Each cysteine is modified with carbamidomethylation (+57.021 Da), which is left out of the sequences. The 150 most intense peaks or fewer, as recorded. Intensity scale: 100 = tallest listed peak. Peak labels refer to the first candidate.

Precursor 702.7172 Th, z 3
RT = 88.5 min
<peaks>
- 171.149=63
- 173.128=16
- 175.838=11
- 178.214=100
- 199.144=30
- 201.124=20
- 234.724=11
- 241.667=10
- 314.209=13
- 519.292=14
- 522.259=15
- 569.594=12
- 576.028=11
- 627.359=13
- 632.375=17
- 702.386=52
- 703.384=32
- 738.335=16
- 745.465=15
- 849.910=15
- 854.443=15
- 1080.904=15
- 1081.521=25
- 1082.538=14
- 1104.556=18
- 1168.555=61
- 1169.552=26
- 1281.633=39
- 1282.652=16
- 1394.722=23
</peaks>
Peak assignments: 522.259 = y4 | 738.335 = y6 +TD | 1081.521 = y8 +TK[GG] | 1168.555 = y9 +S | 1281.633 = y10 +L | 1394.722 = y11 +L | 854.443 = y14++ +IAE | 199.144 = b2 +VV | 1104.556 = y9-CH4SO | 171.149 = a2 | 173.128 = internal-SI-CO | 201.124 = internal-SI | 314.209 = internal-SII | 1169.552 = y9 isotope
Possible sequences:
1) VVSIIAELLSTK[GG]TDM[Oxidation]VEK (fairly high)
PTMs: a diglycine remnant of ubiquitin on K12 and oxidation on M15
Chemical formula: C91H160N22O32S
Precursor mass error: +0.4 ppm
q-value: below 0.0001
From protein: Unconventional myosin-Id (MYO1D, O94832)
Position in protein: 296-313
Order taken from the database: S3-I4, I5-E7, T11-K12, T13-D14, M15-K18

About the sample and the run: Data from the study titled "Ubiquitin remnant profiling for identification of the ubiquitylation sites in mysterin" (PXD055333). Organism of origin: Homo sapiens. Sample conditions: strain: HEK293T; material: cells; genotype: mysterin RING finger mutant (H4014N) overexpression; extract: K-ε-GG ubiquitin remnant peptide enrichment. The protease here was trypsin. The instrument was Orbitrap Fusion Lumos, and the fragmentation method was HCD.